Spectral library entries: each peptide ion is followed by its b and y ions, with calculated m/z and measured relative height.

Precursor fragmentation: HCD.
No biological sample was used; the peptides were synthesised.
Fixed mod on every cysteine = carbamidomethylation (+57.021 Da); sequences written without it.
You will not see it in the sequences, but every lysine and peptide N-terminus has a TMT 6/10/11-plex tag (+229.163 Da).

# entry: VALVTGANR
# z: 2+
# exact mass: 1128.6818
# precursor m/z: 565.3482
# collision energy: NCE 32
# Ion m/z,Abundance,ion
175.119,55,y1
289.162,2,y2
329.239,68,b1
400.276,43,b2
417.220,10,y4
513.360,55,b3
518.268,20,y5
612.428,56,b4
617.337,25,y6
713.476,22,b5
730.421,30,y7
770.497,27,b6
801.458,100,y8
841.534,28,b7
955.577,24,b8

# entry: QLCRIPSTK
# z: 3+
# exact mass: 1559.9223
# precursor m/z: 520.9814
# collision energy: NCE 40
# Ion m/z,Abundance,ion
331.208,12,y4^2
358.229,52,b1
376.276,29,y1
394.226,75,b4^2
450.768,5,b5^2
465.800,3,y6^2
471.313,49,b2
477.323,29,y2
499.294,3,b6^2
542.810,3,b7^2
545.816,4,y7^2
564.355,35,y3
593.334,3,b8^2
602.358,37,y8^2
631.344,17,b3
661.408,100,y4
774.492,10,y5
787.445,3,b4

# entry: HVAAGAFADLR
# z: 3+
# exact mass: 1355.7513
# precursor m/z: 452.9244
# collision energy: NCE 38
# Ion m/z,Abundance,ion
175.119,16,y1
184.118,7,b1^2
233.652,16,b2^2
269.171,18,b3^2
288.203,84,y2
304.690,8,b4^2
311.171,1,y5^2
333.200,12,b5^2
367.229,100,b1
368.719,1,b6^2
403.230,7,y3
466.298,27,b2
474.267,12,y4
537.335,12,b3
608.372,4,b4
621.336,11,y5
665.393,9,b5
692.373,3,y6
736.430,4,b6
749.394,9,y7
820.431,6,y8
891.468,2,y9

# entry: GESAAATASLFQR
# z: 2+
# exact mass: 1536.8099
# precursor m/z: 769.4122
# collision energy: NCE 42
# Ion m/z,Abundance,ion
175.119,100,y1
287.192,29,b1
303.178,15,y2
416.234,45,b2
450.246,14,y3
503.266,37,b3
563.330,7,y4
574.303,64,b4
645.341,83,b5
650.362,10,y5
716.378,66,b6
721.399,11,y6
817.425,28,b7
822.447,7,y7
888.462,23,b8
893.484,7,y8
964.521,10,y9
975.494,26,b9
1035.558,6,y10
1088.578,2,b10
1122.590,13,y11
1251.633,3,y12

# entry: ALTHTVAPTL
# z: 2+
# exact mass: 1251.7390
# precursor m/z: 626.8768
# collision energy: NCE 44
# Ion m/z,Abundance,ion
132.102,3,y1
233.150,35,y2
301.207,28,b1
330.202,35,y3
377.226,71,b5^2
401.239,4,y4
414.291,42,b2
426.761,4,b6^2
462.279,4,b7^2
515.339,100,b3
652.398,35,b4
753.446,26,b5
852.514,7,b6
923.551,3,b7

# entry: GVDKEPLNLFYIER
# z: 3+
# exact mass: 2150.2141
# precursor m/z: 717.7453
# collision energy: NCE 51
# Ion m/z,Abundance,ion
175.119,100,y1
287.192,49,b1
304.162,12,y2
386.260,25,b2
417.246,9,y3
429.776,20,b4^2
494.297,55,b5^2
501.287,90,b3
542.824,17,b6^2
580.309,8,y4
599.366,16,b7^2
656.387,30,b8^2
712.929,1,b9^2
727.377,6,y5
840.461,3,y6
858.545,1,b4
954.504,3,y7
987.588,2,b5
1067.588,2,y8
1164.641,6,y9

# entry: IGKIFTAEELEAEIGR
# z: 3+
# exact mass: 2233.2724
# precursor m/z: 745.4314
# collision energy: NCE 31
# Ion m/z,Abundance,ion
175.119,26,y1
232.140,6,y2
343.254,24,b1
345.224,67,y3
379.270,27,b3^2
400.276,3,b2
435.812,45,b4^2
474.267,8,y4
509.347,61,b5^2
545.304,53,y5
559.871,52,b6^2
595.389,46,b7^2
659.910,59,b8^2
674.347,24,y6
724.432,100,b9^2
780.974,41,b10^2
787.431,30,y7
845.495,59,b11^2
881.014,30,b12^2
916.473,19,y8
945.535,55,b13^2
946.520,50,y15^2
1002.077,5,b14^2
1030.588,12,b15^2
1045.516,11,y9
1116.553,11,y10
1217.601,10,y11
1364.669,6,y12

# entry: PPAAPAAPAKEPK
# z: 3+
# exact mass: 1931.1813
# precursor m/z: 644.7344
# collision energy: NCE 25
# Ion m/z,Abundance,ion
376.276,18,y1
473.328,52,y2
495.313,8,b3
564.363,75,y6^2
566.350,34,b4
599.882,13,y7^2
602.371,8,y3
665.916,24,b10^2
683.927,74,y9^2
719.445,9,y10^2
730.437,100,b11^2
734.440,8,b6
803.490,64,y12^2
805.477,34,b7
1127.719,15,y6

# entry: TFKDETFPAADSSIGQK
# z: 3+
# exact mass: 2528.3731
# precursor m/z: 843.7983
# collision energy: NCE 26
# Ion m/z,Abundance,ion
376.276,24,y1
475.789,59,b4^2
504.334,12,y2
540.310,24,b5^2
561.356,71,y3
590.834,35,b6^2
601.833,35,y10^2
664.369,100,b7^2
674.440,18,y4
712.895,12,b8^2
748.414,35,b9^2
761.472,12,y5
783.932,24,b10^2
841.445,47,b11^2
848.504,24,y6
884.962,12,b12^2
928.478,18,b13^2
963.531,18,y7
985.020,12,b14^2
1034.568,12,y8
1202.658,24,y10
1327.730,12,b7